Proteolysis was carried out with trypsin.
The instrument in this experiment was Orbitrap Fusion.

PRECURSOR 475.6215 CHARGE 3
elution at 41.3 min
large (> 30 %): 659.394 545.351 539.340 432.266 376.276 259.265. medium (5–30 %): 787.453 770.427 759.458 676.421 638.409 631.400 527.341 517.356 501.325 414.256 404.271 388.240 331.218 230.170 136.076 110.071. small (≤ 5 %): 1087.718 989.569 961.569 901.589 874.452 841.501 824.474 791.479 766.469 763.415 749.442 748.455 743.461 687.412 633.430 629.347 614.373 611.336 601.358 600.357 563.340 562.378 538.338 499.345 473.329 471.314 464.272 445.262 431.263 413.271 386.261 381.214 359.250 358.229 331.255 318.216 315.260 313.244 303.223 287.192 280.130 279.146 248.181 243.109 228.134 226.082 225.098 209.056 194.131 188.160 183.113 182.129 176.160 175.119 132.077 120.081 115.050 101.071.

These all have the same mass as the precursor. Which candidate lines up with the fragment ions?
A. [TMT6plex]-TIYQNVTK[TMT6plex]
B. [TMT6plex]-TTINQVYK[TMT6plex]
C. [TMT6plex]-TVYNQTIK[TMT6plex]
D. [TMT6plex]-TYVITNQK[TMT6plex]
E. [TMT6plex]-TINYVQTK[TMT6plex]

Select B ([TMT6plex]-TTINQVYK[TMT6plex]). A count of matched b and y ions gives 2 for A, 9 for B, 2 for C, 2 for D and 2 for E.

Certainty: secure
Fragment ions: y2 at 539.340, b2 at 432.266, y1 at 376.276, b4 at 659.394, b3 at 545.351, b5 at 787.453, tag ion at 230.170, a3 at 517.356, y3 at 638.409, a5 at 759.458, b1 at 331.218, b2-H2O at 414.256, b5-NH3 at 770.427, Y immonium at 136.076, a2 at 404.271, b3-H2O at 527.341, a4 at 631.400, Q immonium at 101.071, y4-NH3 at 749.442, NQ internal at 243.109, a1 at 303.223, y4-H2O at 748.455, IN internal at 228.134, y1-NH3 at 359.250, y4 at 766.469